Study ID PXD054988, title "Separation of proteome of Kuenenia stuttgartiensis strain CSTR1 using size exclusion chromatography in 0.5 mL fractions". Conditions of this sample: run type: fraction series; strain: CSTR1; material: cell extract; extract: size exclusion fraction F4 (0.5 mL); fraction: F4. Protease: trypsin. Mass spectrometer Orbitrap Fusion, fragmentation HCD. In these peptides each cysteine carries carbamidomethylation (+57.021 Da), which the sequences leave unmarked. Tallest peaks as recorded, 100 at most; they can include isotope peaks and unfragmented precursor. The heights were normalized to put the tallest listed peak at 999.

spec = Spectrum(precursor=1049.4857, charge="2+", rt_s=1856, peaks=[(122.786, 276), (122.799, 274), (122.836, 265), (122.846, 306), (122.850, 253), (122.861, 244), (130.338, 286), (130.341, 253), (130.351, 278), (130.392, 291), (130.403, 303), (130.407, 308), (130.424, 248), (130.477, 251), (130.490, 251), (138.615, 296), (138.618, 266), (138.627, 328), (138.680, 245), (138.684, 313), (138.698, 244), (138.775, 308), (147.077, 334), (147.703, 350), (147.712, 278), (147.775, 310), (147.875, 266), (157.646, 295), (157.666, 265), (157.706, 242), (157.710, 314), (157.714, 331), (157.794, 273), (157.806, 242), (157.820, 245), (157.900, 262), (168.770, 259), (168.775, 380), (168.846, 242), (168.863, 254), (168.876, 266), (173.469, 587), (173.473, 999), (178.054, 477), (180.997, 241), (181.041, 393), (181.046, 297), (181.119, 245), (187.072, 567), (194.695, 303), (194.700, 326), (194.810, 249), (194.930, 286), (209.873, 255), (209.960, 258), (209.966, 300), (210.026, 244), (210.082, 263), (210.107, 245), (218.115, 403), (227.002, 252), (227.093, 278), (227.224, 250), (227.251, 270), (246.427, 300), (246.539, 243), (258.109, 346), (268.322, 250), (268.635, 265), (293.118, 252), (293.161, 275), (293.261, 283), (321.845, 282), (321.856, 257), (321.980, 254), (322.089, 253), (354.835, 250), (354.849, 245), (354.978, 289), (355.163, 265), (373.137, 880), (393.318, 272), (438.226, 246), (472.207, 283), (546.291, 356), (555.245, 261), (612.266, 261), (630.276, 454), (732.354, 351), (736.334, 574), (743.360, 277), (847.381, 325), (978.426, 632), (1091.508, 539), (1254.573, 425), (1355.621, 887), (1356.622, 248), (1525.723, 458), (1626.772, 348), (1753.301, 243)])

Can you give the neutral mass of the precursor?
2096.957 Da, which is the difference m/z − 1.00728 multiplied by 2.

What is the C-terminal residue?
Residue: glutamine (Q).

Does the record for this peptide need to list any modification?
Nope.

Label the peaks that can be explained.
147.077 y1
218.115 y2
546.291 y5
732.354 y7
847.381 y8
978.426 y9
1091.508 y10
1254.573 y11
1355.621 y12
1525.723 y14
1626.772 y15
187.072 b2
258.109 b3
373.137 b4
472.207 b5
630.276 b7
743.360 b8
555.245 b6-18
612.266 b7-18
1356.622 y12 isotope

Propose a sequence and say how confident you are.
DAADVTGITYIMDADKAEAQ
Confidence: confident

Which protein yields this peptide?
Glutamate synthase (NADPH) large chain (KsCSTR_24380, Q1Q3W5, Kuenenia stuttgartiensis), residues 501 to 520.

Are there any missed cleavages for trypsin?
1, located after K16.